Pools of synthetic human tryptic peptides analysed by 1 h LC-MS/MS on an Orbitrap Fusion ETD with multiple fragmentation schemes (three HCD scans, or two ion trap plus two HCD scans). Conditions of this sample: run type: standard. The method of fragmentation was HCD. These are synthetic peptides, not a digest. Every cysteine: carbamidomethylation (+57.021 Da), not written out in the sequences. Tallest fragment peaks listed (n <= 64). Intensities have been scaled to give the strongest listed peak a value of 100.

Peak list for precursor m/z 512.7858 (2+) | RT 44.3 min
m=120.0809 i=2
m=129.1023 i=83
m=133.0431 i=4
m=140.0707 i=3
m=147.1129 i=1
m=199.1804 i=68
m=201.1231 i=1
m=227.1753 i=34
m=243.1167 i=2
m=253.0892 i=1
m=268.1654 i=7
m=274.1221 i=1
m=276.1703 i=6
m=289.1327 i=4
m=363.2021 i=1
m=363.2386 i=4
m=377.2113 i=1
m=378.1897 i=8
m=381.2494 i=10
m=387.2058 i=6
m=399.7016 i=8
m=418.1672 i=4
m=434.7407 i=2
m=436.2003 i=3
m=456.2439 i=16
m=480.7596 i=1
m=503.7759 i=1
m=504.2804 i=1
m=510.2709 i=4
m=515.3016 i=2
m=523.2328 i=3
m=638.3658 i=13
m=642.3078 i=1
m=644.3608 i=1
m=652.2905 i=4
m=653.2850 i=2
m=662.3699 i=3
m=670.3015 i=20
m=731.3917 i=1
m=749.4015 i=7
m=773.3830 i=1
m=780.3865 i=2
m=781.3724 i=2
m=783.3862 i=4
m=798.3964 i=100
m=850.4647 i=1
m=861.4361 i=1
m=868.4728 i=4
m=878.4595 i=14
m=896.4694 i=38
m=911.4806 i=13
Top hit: LIKHPCEK
Confidence: highly likely
Alternatives: n/a
Modifications: only the fixed ones; Molecular formula: C45H77N13O12S; Theoretical neutral mass: 1023.5535 Da; Precursor mass error: +3.4 ppm; Share of listed intensity explained: 71%; Order not fixed by the main ion series: H4-E7
Fragment assignments:
m=120.0809 i=2 (?)
m=129.1023 i=83 (y1-H2O)
m=133.0431 i=4 (immonium C(cam))
m=140.0707 i=3 (?)
m=147.1129 i=1 (y1)
m=199.1804 i=68 (a2)
m=201.1231 i=1 (?)
m=227.1753 i=34 (b2)
m=243.1167 i=2 (?)
m=253.0892 i=1 (?)
m=268.1654 i=7 (?)
m=274.1221 i=1 (?)
m=276.1703 i=6 (?)
m=289.1327 i=4 (?)
m=363.2021 i=1 (?)
m=363.2386 i=4 (?)
m=377.2113 i=1 (?)
m=378.1897 i=8 (?)
m=381.2494 i=10 (?)
m=387.2058 i=6 (?)
m=399.7016 i=8 (y6(2+))
m=418.1672 i=4 (?)
m=434.7407 i=2 (?)
m=436.2003 i=3 (?)
m=456.2439 i=16 (y7(2+))
m=480.7596 i=1 (?)
m=503.7759 i=1 (prec-H2O(2+))
m=504.2804 i=1 (prec-H2O(2+) 13C)
m=510.2709 i=4 (?)
m=515.3016 i=2 (?)
m=523.2328 i=3 (?)
m=638.3658 i=13 (?)
m=642.3078 i=1 (?)
m=644.3608 i=1 (?)
m=652.2905 i=4 (y5-H2O)
m=653.2850 i=2 (?)
m=662.3699 i=3 (?)
m=670.3015 i=20 (y5)
m=731.3917 i=1 (?)
m=749.4015 i=7 (?)
m=773.3830 i=1 (?)
m=780.3865 i=2 (y6-H2O)
m=781.3724 i=2 (y6-NH3)
m=783.3862 i=4 (?)
m=798.3964 i=100 (y6)
m=850.4647 i=1 (a7)
m=861.4361 i=1 (b7-NH3)
m=868.4728 i=4 (?)
m=878.4595 i=14 (b7)
m=896.4694 i=38 (?)
m=911.4806 i=13 (y7)